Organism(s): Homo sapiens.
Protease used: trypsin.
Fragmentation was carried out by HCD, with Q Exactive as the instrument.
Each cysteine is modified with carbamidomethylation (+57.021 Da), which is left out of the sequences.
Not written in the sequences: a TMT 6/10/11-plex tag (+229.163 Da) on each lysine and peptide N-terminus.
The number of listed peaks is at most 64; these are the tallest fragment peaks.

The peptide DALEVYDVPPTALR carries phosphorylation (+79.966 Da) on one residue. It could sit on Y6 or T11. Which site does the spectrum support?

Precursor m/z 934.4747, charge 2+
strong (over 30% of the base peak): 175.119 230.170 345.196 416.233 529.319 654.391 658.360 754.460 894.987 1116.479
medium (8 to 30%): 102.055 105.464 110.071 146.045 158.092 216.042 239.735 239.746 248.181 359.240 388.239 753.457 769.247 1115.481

Checked against y(6) at 654.391, y(7) at 753.457 and b(7) at 1115.481: Y6 fits, no fit for T11. The site turns out to be Y6: DALEVY(ph)DVPPTALR.

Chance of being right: 99%
Fragment assignments:
* 345.196 = b(1)
* 654.391 = y(6)
* 175.119 = y(1)
* 416.233 = b(2)
* 658.360 = b(4)
* 529.319 = b(3)
* 230.170 = tag ion
* 102.055 = E immonium
* 1115.481 = b(7)
* 388.239 = a(2)
* 753.457 = y(7)
* 216.042 = Y(ph) immonium
* 359.240 = y(3)
* 158.092 = y(1)-NH3